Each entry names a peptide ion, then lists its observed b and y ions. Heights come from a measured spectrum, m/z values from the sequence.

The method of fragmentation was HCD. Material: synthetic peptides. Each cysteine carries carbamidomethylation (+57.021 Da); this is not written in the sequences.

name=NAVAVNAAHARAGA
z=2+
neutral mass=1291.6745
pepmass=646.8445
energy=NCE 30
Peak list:
186.087 [57] <b2>
285.156 [96] <b3>
356.193 [68] <b4>
419.718 [8] <y9++>
445.252 [25] <y5>
455.261 [13] <b5>
469.252 [15] <y10++>
504.770 [35] <y11++>
538.291 [8] <b11++>
554.305 [55] <y12++>
569.304 [3] <b6>
582.311 [28] <y6>
589.823 [10] <y13++>
602.321 [25] <b13++>
640.341 [7] <b7>
653.348 [34] <y7>
711.378 [2] <b8>
724.385 [27] <y8>
838.428 [97] <y9>
848.437 [8] <b9>
937.496 [57] <y10>
1008.533 [100] <y11>
1107.602 [16] <y12>

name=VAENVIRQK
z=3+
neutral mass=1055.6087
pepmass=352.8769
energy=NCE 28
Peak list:
147.113 [46] <y1>
171.113 [23] <b2>
275.171 [7] <y2>
379.238 [17] <y6++>
414.198 [8] <b4>
431.272 [44] <y3>
443.759 [7] <y7++>
479.277 [16] <y8++>
544.357 [100] <y4>
643.425 [30] <y5>
757.468 [57] <y6>

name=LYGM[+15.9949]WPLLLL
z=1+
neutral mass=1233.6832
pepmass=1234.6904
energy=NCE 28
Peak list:
277.155 [5] <b2>
334.176 [9] <b3>
481.212 [27] <b4>
568.407 [100] <y5>
667.291 [48] <b5>
754.486 [34] <y6>
764.344 [25] <b6>
877.428 [49] <b7>
990.512 [82] <b8>
1103.596 [46] <b9>

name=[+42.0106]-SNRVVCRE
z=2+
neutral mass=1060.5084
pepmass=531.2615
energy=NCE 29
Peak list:
148.060 [10] <y1>
244.093 [2] <b2>
304.162 [4] <y2>
400.194 [7] <b3>
409.719 [3] <y6++>
457.735 [15] <b7++>
464.192 [7] <y3>
466.740 [100] <y7++>
499.262 [20] <b4>
563.261 [13] <y4>
598.331 [16] <b5>
662.329 [12] <y5>
758.361 [6] <b6>

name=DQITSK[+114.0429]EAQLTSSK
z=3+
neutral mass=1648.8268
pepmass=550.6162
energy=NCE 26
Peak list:
147.113 [5] <y1>
234.145 [5] <y2>
244.093 [100] <b2>
321.177 [12] <y3>
357.177 [16] <b3>
367.706 [3] <y7++>
422.225 [28] <y4>
458.225 [7] <b4>
494.241 [4] <b8++>
535.309 [35] <y5>
553.296 [17] <y9++>
596.812 [32] <y10++>
647.336 [95] <y11++>
663.367 [25] <y6>
703.878 [91] <y12++>
734.404 [27] <y7>
863.447 [26] <y8>
1192.617 [6] <y10>

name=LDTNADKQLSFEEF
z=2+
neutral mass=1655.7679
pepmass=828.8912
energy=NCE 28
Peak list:
166.086 [100] <y1>
229.118 [46] <b2>
295.129 [54] <y2>
330.166 [16] <b3>
424.171 [27] <y3>
443.717 [3] <b8++>
444.209 [11] <b4>
500.259 [5] <b9++>
515.246 [30] <b5>
543.775 [14] <b10++>
571.240 [16] <y4>
617.309 [14] <b11++>
630.273 [27] <b6>
658.272 [11] <y5>
664.312 [8] <y11++>
681.830 [27] <b12++>
714.836 [3] <y12++>
746.352 [14] <b13++>
758.368 [14] <b7>
886.427 [41] <b8>
899.415 [3] <y7>
999.511 [78] <b9>
1027.510 [11] <y8>
1086.543 [54] <b10>
1142.536 [22] <y9>
1213.573 [14] <y10>
1233.611 [32] <b11>
1327.616 [11] <y11>
1362.654 [38] <b12>
1428.664 [5] <y12>
1491.696 [5] <b13>

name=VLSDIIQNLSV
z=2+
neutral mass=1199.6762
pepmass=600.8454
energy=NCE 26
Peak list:
118.086 [30] <y1>
205.118 [100] <y2>
213.160 [47] <b2>
300.192 [5] <b3>
415.219 [14] <b4>
432.245 [12] <y4>
528.303 [50] <b5>
560.304 [23] <y5>
641.387 [24] <b6>
673.388 [9] <y6>
769.445 [20] <b7>
883.488 [67] <b8>
996.572 [50] <b9>
1083.604 [8] <b10>

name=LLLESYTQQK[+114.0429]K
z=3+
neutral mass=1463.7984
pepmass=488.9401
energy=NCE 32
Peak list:
147.113 [37] <y1>
227.175 [100] <b2>
389.251 [46] <y2>
455.243 [14] <y6++>
498.759 [8] <y7++>
517.309 [24] <y3>
563.280 [10] <y8++>
619.822 [22] <y9++>
645.368 [32] <y4>
676.364 [14] <y10++>
746.416 [79] <y5>
909.479 [24] <y6>
996.511 [67] <y7>
1125.553 [28] <y8>

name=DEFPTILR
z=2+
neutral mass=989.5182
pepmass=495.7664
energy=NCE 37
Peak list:
175.119 [15] <y1>
245.077 [43] <b2>
288.203 [4] <y2>
300.197 [22] <y5++>
401.287 [10] <y3>
502.335 [25] <y4>
599.388 [100] <y5>
746.456 [21] <y6>

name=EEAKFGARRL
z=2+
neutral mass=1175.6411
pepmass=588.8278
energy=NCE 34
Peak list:
259.092 [22] <b2>
288.203 [8] <y2>
424.267 [9] <y7++>
459.785 [100] <y8++>
523.281 [78] <b9++>
524.307 [50] <y9++>
572.363 [7] <y5>
605.293 [7] <b5>
719.431 [23] <y6>
847.526 [6] <y7>
889.453 [14] <b8>
918.563 [6] <y8>

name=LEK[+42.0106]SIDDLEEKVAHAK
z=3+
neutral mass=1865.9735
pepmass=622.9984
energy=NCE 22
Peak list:
147.113 [2] <y1>
218.150 [2] <y2>
243.134 [26] <b2>
391.730 [2] <y7++>
413.239 [21] <b3>
500.271 [2] <b4>
512.793 [13] <y9++>
570.306 [7] <y10++>
627.820 [9] <y11++>
684.362 [12] <y12++>
727.878 [64] <y13++>
728.383 [28] <b6>
782.452 [2] <y7>
812.931 [100] <y14++>
843.409 [3] <b7>
860.941 [3] <b15++>
877.452 [16] <y15++>